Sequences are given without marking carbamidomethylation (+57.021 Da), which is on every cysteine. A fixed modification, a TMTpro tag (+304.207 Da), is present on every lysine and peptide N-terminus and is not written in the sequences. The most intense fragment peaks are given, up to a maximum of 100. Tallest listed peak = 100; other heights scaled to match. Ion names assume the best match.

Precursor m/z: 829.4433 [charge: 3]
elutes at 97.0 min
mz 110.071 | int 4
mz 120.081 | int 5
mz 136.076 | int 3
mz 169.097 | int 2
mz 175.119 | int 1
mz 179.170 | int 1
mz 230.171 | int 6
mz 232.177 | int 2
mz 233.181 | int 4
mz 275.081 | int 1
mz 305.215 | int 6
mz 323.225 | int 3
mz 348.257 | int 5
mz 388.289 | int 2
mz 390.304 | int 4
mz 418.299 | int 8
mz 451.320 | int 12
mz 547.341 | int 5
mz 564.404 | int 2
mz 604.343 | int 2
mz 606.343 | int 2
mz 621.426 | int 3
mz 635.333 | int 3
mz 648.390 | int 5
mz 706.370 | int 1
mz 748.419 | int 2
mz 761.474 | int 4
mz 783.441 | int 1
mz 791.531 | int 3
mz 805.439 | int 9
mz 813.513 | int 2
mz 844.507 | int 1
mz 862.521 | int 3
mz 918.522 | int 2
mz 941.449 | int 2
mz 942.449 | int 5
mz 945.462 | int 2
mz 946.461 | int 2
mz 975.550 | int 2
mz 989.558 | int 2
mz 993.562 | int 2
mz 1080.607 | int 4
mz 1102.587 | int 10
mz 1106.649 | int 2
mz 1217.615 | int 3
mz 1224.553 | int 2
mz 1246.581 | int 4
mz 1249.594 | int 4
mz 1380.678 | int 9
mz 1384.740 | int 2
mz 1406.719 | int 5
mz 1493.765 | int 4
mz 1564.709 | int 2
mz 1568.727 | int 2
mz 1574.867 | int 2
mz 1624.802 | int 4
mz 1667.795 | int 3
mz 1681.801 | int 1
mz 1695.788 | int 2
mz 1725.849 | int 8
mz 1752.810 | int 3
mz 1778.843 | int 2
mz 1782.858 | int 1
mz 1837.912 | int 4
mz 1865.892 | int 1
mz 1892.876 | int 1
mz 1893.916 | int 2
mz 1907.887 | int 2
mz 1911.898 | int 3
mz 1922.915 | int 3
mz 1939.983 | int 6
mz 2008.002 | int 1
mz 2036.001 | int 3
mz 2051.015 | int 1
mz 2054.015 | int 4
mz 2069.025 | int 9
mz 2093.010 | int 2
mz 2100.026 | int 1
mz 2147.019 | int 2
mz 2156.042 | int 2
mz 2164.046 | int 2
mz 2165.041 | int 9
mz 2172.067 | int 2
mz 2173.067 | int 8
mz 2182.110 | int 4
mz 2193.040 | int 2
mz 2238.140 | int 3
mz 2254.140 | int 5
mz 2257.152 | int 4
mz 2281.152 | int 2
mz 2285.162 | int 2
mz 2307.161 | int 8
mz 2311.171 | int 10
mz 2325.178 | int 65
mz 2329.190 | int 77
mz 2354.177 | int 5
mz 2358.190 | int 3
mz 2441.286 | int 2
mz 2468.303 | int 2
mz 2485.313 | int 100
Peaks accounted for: y1 (451.320) | y2 (564.404) | y3 (621.426) | y5 (791.531) | y7 (1080.607) | y8 (1217.615) | y9 (1380.678) | y10 (1493.765) | y11 (1624.802) | y12 (1725.849) | y14 (1939.983) | y15 (2069.025) | b1 (418.299) | b2 (547.341) | b3 (648.390) | b4 (761.474) | b5 (862.521) | b6 (993.562) | b7 (1106.649) | b9 (1406.719) | b11 (1695.788) | b12 (1752.810) | b13 (1865.892) | b14 (1922.915) | b15 (2036.001) | y15-H2O (2051.015) | b5-H2O (844.507) | b6-H2O (975.550) | a1 (390.304) | a11 (1667.795) | a13 (1837.912) | a15 (2008.002) | imm(Y) (136.076) | whole tag (305.215)
ID: IETITMIYDCEGLGLK + a sodium ion in place of a proton (+21.982 Da) (site open)
Assignment confidence: 90%
Precursor neutral mass: 2485.308 Da

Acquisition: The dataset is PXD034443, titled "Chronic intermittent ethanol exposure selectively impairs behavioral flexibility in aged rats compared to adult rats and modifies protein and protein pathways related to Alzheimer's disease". Species of origin: Rattus norvegicus. Sample conditions: material: hippocampus; time: aged (70 weeks old at start); tmt mix: ethanol gavage and water gavage rats; fraction: 8. The proteins underwent trypsin digestion. What were the spectra measured on? Q Exactive HF.